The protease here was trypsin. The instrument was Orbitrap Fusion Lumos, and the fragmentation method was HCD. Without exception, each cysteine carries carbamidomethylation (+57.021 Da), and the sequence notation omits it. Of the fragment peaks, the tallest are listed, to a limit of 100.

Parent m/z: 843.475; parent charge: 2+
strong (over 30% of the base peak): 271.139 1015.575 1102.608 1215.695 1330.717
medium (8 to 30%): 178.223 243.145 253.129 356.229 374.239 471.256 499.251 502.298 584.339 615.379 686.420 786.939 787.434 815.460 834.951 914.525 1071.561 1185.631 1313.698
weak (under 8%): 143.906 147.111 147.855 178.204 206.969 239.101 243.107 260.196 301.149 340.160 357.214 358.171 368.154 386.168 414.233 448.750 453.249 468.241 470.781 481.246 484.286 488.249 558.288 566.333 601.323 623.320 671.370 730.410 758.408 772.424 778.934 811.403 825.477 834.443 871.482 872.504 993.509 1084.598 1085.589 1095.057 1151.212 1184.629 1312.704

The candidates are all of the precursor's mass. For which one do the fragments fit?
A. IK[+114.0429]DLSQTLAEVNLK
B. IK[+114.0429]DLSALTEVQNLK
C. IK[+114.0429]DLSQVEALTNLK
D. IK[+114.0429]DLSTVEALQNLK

IK[+114.0429]DLSTVEALQNLK, listed as D.

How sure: 0.99
Fragment annotation:
mz,ion
1330.72,y12
1102.61,y10
1015.58,y9
1215.70,y11
471.26,b3
815.46,y7
787.43,y13++ iso1
914.53,y8
786.94,y13++
584.34,b4
374.24,y3
356.23,b2
1313.70,y12-NH3
686.42,y6
1071.56,b9
502.30,y4
615.38,y5
834.95,p-NH3++
358.17,int(K[+114.0429]D)
671.37,b5
1312.70,b11
1085.59,y10-NH3
558.29,int(K[+114.0429]DLS)
357.21,y3-NH3
147.11,y1
453.25,b3-H2O
772.42,b6
484.29,y4-H2O
260.20,y2
871.48,b7
566.33,b4-H2O
243.11,int(QN)
1084.60,y10-H2O